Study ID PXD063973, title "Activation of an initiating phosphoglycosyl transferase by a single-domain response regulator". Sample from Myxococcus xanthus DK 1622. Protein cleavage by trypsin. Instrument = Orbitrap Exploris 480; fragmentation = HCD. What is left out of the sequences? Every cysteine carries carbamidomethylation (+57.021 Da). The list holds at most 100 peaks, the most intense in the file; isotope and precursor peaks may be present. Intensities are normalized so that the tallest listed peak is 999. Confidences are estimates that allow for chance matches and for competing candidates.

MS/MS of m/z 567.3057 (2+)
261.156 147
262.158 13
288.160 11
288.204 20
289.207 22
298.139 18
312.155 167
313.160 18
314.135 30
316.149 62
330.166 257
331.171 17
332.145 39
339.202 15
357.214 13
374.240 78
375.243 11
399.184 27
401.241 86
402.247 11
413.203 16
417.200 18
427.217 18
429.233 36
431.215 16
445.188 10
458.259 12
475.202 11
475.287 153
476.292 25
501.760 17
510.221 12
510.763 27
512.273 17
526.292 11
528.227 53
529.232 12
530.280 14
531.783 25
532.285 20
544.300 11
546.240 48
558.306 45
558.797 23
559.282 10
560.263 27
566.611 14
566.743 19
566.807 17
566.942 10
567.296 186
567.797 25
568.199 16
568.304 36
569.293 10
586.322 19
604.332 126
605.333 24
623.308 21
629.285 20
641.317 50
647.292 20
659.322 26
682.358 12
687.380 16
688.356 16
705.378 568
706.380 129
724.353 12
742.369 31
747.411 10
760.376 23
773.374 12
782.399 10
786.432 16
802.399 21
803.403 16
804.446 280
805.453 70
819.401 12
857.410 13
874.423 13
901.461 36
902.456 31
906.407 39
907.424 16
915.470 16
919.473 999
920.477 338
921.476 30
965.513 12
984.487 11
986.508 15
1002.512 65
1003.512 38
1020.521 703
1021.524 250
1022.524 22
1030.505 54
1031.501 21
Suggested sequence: ITDVTETLNK (99%)
Modifications: none
Calculated monoisotopic mass: 1132.5976 Da
Matched intensity: 82%
Bonds covered: 8 of 9
Order not shown by the fragments: N9-K10
Explained peaks: 261.16 = y2; 262.16 = y2 M+1; 298.14 = TDV-H2O internal; 312.16 = b3-H2O; 313.16 = b3-H2O M+1; 314.14 = TET-H2O internal; 316.15 = TDV internal; 330.17 = b3; 331.17 = b3 M+1; 332.15 = TET internal; 357.21 = y3-NH3; 374.24 = y3; 375.24 = y3 M+1; 401.24 = a4; 402.25 = a4 M+1; 417.20 = TDVT internal; 429.23 = b4; 431.22 = VTET internal; 458.26 = y4-NH3; 475.29 = y4; 476.29 = y4 M+1; 501.76 = y9-H2O^2+; 510.76 = y9^2+; 512.27 = b5-H2O; 530.28 = b5; 558.31 = parent-H2O^2+; 558.80 = parent-NH3^2+; 586.32 = y5-H2O; 604.33 = y5; 605.33 = y5 M+1; 641.32 = b6-H2O; 659.32 = b6; 688.36 = y6-NH3; 705.38 = y6; 706.38 = y6 M+1; 742.37 = b7-H2O; 760.38 = b7; 786.43 = y7-H2O; 804.45 = y7; 805.45 = y7 M+1; 901.46 = y8-H2O; 919.47 = y8; 920.48 = y8 M+1; 921.48 = y8 M+2; 1002.51 = y9-H2O; 1003.51 = y9-H2O M+1; 1020.52 = y9; 1021.52 = y9 M+1; 1022.52 = y9 M+2